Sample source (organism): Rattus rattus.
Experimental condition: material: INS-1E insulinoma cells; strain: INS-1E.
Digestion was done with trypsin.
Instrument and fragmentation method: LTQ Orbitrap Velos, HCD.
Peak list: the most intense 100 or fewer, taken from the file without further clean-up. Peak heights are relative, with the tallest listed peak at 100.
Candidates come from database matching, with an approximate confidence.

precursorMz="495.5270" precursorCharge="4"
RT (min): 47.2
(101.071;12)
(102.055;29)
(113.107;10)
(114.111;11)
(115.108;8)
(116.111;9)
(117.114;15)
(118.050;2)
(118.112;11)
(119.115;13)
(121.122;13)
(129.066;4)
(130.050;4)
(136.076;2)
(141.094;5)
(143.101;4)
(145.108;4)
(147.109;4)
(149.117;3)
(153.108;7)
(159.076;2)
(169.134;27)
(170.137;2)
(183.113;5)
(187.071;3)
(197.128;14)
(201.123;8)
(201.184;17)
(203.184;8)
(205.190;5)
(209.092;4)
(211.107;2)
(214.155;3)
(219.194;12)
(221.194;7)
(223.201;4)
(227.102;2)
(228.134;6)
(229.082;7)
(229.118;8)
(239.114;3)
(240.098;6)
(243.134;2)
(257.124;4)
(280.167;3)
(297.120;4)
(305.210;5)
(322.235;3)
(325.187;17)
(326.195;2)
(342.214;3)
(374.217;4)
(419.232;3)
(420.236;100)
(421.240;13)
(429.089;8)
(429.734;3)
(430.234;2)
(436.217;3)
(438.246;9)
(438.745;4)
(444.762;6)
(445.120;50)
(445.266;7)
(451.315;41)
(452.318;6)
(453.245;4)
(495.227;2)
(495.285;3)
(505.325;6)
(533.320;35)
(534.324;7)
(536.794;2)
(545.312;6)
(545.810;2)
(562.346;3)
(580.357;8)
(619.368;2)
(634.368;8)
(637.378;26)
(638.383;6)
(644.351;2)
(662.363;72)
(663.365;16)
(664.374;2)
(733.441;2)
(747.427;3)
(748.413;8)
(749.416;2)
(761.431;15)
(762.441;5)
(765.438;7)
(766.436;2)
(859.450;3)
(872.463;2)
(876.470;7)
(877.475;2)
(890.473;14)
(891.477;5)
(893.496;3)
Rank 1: [+304.2054]-DIEVEPVQQGEK[+304.2054]
Posterior probability: 0.99
Could also be: none
Matched intensity: 76%; Cleavages seen: 10 of 11; Source protein: Rho-associated protein kinase 1 (Rock1, Q63644); Precursor neutral mass: 1978.079 Da; Order not fixed by the main ion series: P6-V7
Assigned peaks:
- immonium Q, 101.071
- immonium E, 102.055
- reporter ion, 113.107
- reporter ion, 114.111
- reporter ion, 115.108
- reporter ion, 116.111
- reporter ion, 117.114
- reporter ion, 118.112
- reporter ion, 119.115
- reporter ion, 121.122
- internal GE-CO, 159.076
- internal PV-CO, 169.134
- internal PV-CO isotope, 170.137
- internal GE, 187.071
- internal PV, 197.128
- internal EV-CO, 201.123
- internal EP-H2O, 209.092
- internal EV-H2O, 211.107
- internal EP, 227.102
- internal VQ, 228.134
- internal EV, 229.118
- internal IE, 243.134
- internal QQ, 257.124
- tag ion, 305.210
- internal PVQ, 325.187
- internal PVQ isotope, 326.195
- y4-H2O^2, 374.217
- b1, 420.236
- b1 isotope, 421.240
- y5-H2O^2, 438.246
- y5-H2O^2 isotope, 438.745
- y1, 451.315
- y1 isotope, 452.318
- internal PVQQ, 453.245
- a2, 505.325
- b2, 533.320
- b2 isotope, 534.324
- y7-NH3^2, 536.794
- y7^2, 545.312
- y7^2 isotope, 545.810
- y2-H2O, 562.346
- y2, 580.357
- y3-H2O, 619.368
- a3, 634.368
- y3, 637.378
- y3 isotope, 638.383
- b3-H2O, 644.351
- b3, 662.363
- b3 isotope, 663.365
- b3 2nd isotope, 664.374
- a4, 733.441
- y4-H2O, 747.427
- y4-NH3, 748.413
- y4-NH3 isotope, 749.416
- b4, 761.431
- b4 isotope, 762.441
- y4, 765.438
- y4 isotope, 766.436
- b5-H2O, 872.463
- y5-NH3, 876.470
- y5-NH3 isotope, 877.475
- b5, 890.473
- b5 isotope, 891.477
- y5, 893.496